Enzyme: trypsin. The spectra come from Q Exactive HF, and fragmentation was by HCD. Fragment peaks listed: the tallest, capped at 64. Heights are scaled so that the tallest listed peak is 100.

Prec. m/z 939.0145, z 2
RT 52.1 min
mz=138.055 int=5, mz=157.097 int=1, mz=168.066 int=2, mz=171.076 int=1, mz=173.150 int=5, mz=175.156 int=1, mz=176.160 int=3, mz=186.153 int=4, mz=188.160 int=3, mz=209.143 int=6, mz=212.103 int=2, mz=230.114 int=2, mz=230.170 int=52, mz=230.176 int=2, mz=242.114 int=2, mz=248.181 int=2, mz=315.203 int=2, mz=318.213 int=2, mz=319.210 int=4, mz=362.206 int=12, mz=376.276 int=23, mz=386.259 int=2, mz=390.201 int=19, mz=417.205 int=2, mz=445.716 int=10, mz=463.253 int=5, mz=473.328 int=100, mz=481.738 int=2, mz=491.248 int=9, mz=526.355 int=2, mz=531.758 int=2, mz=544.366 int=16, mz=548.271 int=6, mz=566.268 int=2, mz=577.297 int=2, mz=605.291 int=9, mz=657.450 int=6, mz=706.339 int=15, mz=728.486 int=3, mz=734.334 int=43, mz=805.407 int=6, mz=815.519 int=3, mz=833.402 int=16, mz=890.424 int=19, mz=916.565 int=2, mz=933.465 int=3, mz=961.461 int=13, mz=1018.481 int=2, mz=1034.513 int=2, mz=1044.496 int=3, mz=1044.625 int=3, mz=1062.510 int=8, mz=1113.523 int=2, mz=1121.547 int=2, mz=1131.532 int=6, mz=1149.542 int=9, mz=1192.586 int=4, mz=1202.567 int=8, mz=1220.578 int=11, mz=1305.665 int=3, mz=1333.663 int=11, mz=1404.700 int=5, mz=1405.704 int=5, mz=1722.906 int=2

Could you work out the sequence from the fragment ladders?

The neutral mass calculated from the precursor m/z 939.0145 and charge 2+ is 1876.014 Da.

The y ions, taken from the C-terminus, build up from water plus a proton (19.018):
y1 376.276: +357.258 = K(+229.16)
y2 473.328: +97.052 = P
y3 544.366: +71.038 = A
y4 657.450: +113.084 = L/I
y5 728.486: +71.036 = A
y6 815.519: +87.033 = S
y7 916.565: +101.046 = T
y ion 1044.625: +128.060 = a gap that could be Q, or A + G
Remainder from the last y ion to MH+: 832.40 = a gap that this step does not resolve

b series, N-terminal end first, starting from the mass of a proton (1.007):
b1 390.201: +389.194 = C(+57.02) with the terminal +229.16
b2 491.248: +101.047 = T
b3 548.271: +57.023 = G
b4 605.291: +57.020 = G
b5 734.334: +129.043 = E
b6 833.402: +99.068 = V
b7 890.424: +57.022 = G
b8 961.461: +71.037 = A
b9 1062.510: +101.049 = T
b10 1149.542: +87.032 = S
b11 1220.578: +71.036 = A
b12 1333.663: +113.085 = L/I
b13 1404.700: +71.037 = A
From the last b ion to the whole peptide (MH+, less water): 454.31 = a gap that could be K(+229.16) + P

The peptide comes out as (tmt)-C(cam)TGGEVGATSALAPK(tmt), calculated mass 1876.013 Da. The mass differences alone cannot distinguish L from I.

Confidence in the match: very strong
Ions assigned: 157.097 (int(VG)), 212.103 (int(GAT-H2O)), 230.114 (int(GAT)), 230.170 (intact tag), 362.206 (a1+), 376.276 (y1+), 390.201 (b1+), 463.253 (a2+), 473.328 (y2+), 491.248 (b2+), 526.355 (y3-H2O+), 544.366 (y3+), 548.271 (b3+), 577.297 (a4+), 605.291 (b4+), 657.450 (y4+), 706.339 (a5+), 728.486 (y5+), 734.334 (b5+), 805.407 (a6+), 815.519 (y6+), 833.402 (b6+), 890.424 (b7+), 916.565 (y7+), 933.465 (a8+), 961.461 (b8+), 1034.513 (a9+), 1044.496 (b9-H2O+), 1044.625 (y9+), 1062.510 (b9+), 1121.547 (a10+), 1131.532 (b10-H2O+), 1149.542 (b10+), 1192.586 (a11+), 1202.567 (b11-H2O+), 1220.578 (b11+), 1305.665 (a12+), 1333.663 (b12+), 1404.700 (b13+), 1405.704 (b13+ isotope)